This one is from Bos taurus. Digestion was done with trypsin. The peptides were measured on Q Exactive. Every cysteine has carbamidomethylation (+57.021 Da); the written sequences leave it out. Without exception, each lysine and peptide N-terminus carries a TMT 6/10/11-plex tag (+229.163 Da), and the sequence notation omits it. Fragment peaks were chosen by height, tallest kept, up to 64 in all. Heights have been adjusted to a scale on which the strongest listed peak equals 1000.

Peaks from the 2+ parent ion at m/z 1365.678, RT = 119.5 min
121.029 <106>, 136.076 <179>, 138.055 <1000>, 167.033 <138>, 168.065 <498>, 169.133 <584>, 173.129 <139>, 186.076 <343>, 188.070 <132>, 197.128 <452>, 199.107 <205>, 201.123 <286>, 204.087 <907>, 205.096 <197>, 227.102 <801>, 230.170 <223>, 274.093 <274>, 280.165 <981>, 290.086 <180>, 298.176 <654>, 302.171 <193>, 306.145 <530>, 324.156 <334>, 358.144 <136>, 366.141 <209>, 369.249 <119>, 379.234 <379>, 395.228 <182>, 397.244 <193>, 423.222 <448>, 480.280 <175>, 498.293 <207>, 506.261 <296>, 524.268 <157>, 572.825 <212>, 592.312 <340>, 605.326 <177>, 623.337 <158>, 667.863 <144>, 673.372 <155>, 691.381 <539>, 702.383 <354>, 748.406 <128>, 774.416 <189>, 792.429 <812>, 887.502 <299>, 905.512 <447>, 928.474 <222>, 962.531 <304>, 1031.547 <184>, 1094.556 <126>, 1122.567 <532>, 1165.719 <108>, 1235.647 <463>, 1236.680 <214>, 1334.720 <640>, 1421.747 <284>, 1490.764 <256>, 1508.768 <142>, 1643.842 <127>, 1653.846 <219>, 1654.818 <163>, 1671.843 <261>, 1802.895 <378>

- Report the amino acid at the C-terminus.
  Residue: tryptophan (W).

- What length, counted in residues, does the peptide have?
  A total of 23 residues.

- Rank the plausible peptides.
  SSSTVTLGCLVSSYMPEPVTVTW
Reliability: 0.99

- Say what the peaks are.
  136.076: imm. Y
169.133: int PV-CO
173.129: int TV-CO
197.128: int PV
199.107: int PE-CO
201.123: int TV
205.096: y1+
227.102: int PE
230.170: intact tag
280.165: int PVT-H2O
298.176: int PVT
302.171: int TVT
306.145: y2+
324.156: int PEP
358.144: int MPE
397.244: int PVTV
423.222: int PEPV
498.293: int PVTVT
506.261: y4+
524.268: int PEPVT
592.312: b4+
605.326: y5+
623.337: int PEPVTV
673.372: b5-H2O+
691.381: b5+
702.383: y6+
774.416: b6-H2O+
792.429: b6+
887.502: b7-H2O+
905.512: b7+
928.474: y8+
962.531: b8+
1122.567: b9+
1235.647: b10+
1334.720: b11+
1421.747: b12+
1490.764: b13-H2O+
1508.768: b13+
1643.842: a14+
1653.846: b14-H2O+
1671.843: b14+
1802.895: b15+

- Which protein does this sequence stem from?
  Ig-like domain-containing protein (A0A3Q1M3L6), residues 45 to 67; number of other genes with the same peptide: 1.